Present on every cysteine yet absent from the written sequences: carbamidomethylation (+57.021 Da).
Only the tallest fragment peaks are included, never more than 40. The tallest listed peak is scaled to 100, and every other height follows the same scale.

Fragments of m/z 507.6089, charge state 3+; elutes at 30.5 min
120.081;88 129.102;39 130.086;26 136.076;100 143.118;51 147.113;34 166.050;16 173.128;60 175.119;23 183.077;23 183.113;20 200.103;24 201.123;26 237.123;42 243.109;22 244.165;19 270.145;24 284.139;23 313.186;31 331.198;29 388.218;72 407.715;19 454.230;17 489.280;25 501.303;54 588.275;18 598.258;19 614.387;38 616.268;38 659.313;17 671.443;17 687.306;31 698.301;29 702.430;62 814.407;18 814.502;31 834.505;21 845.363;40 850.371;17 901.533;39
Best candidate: DRENTAYIQAIVK, 0.90
Mods: none; Formula: C66H109N19O22; Error: +3.6 ppm; Matched intensity: 30%; Bonds covered: 4 of 12; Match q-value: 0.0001; Source protein: Probable ATP-dependent RNA helicase DHX40 (DHX40, Q8IX18); Measured neutral mass: 1519.805 Da
Labelled peaks:
y1-H2O 129.102
y1-NH3 130.086
imm(Y) 136.076
y1 147.113
int IQA 313.186
a5 588.275
b5-H2O 598.258
b5 616.268
a6 659.313
y6 671.443
b6 687.306
y7 834.505
b7 850.371

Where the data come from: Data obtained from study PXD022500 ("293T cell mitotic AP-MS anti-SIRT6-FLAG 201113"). The specimen is from Homo sapiens. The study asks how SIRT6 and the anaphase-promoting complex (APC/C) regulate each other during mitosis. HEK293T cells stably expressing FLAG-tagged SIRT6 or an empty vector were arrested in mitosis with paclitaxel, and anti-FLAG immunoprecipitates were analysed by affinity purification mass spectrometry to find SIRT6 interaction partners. Sample details: strain: HEK293T; material: cells; treatment: paclitaxel (mitotic arrest); time: mitosis; medium: DMEM with 10% fetal bovine serum; extract: anti-FLAG immunoprecipitation, in-gel digest. Protease for the digest: trypsin. Setup: Q Exactive HF, HCD.